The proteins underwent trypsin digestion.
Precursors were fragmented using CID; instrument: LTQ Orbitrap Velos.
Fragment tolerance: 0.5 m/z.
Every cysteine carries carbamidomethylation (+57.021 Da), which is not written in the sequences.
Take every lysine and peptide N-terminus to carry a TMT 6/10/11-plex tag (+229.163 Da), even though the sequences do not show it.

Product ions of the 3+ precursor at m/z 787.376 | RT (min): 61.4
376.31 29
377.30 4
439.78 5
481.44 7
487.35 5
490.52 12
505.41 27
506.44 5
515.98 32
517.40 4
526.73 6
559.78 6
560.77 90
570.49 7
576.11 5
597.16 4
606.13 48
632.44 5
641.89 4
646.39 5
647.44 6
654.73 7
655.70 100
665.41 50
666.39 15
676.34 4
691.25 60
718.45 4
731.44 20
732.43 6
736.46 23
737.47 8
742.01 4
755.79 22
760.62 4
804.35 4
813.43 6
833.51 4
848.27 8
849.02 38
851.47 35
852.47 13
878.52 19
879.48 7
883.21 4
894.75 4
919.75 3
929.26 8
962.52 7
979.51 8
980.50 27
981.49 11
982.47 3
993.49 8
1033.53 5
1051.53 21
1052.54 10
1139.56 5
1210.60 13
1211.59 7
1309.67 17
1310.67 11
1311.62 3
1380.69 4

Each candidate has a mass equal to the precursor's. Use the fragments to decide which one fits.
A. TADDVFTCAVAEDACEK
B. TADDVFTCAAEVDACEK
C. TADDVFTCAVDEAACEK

Selected: A, TADDVFTCAVAEDACEK.

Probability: 99%
Fragment ions: 376.31 y1; 377.30 y1 M+1; 487.35 y2-H2O; 505.41 y2; 506.44 y2 M+1; 517.40 b3; 570.49 b8^2+; 606.13 b9^2+; 632.44 b4; 646.39 b10-H2O^2+; 647.44 y3-H2O; 655.70 b10^2+; 665.41 y3; 666.39 y3 M+1; 691.25 y10^2+ or b11^2+; 718.45 y4-H2O; 731.44 b5; 732.43 b5 M+1; 736.46 y4; 737.47 y4 M+1; 742.01 y11^2+; 755.79 b12^2+; 833.51 y5-H2O; 848.27 b14^2+; 851.47 y5; 852.47 y5 M+1; 878.52 b6; 879.48 b6 M+1; 979.51 b7; 980.50 y6; 981.49 y6 M+1; 1033.53 y7-H2O; 1051.53 y7; 1052.54 y7 M+1; 1139.56 b8; 1210.60 b9; 1211.59 b9 M+1; 1309.67 b10; 1310.67 b10 M+1; 1380.69 b11